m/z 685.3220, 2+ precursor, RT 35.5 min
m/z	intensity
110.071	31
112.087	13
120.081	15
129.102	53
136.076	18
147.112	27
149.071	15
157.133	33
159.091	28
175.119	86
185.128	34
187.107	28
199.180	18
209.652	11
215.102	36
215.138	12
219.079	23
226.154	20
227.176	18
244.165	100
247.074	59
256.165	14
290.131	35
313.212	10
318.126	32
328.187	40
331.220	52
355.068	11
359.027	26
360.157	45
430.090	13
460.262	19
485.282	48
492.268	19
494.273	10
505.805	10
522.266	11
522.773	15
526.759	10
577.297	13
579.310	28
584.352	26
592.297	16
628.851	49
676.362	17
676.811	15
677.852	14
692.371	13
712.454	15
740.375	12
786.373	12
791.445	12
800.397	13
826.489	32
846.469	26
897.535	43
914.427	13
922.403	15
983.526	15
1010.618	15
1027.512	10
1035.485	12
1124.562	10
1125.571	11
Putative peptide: WMISEGYGDRR 0.90
Theoretical neutral mass: 1368.6245 Da | Share of listed intensity explained: 21% | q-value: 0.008 | Neutral mass: 1368.629 Da
Peak assignments: 175.119 -> y1 | 331.220 -> y2 | 526.759 -> y9++ | 318.126 -> b2 | 313.212 -> y2-H2O | 922.403 -> y8-NH3 | 1035.485 -> y9-NH3 | 290.131 -> a2 | 676.811 -> parent-NH3++ | 112.087 -> R-NH3 immonium | 136.076 -> Y immonium | 159.091 -> W immonium
Probable second peptide in the scan: ALAEHGIVFGEPK (2+), giving 147.112 -> y1 | 185.128 -> b2 | 244.165 -> y2 | 256.165 -> b3 | 522.266 -> b5 | 577.297 -> y5 | 676.362 -> y6 | 692.371 -> b7 | 791.445 -> b8 | 846.469 -> y8 | 983.526 -> y9

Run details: For digestion, trypsin was used. Instrument of acquisition: Q Exactive HF.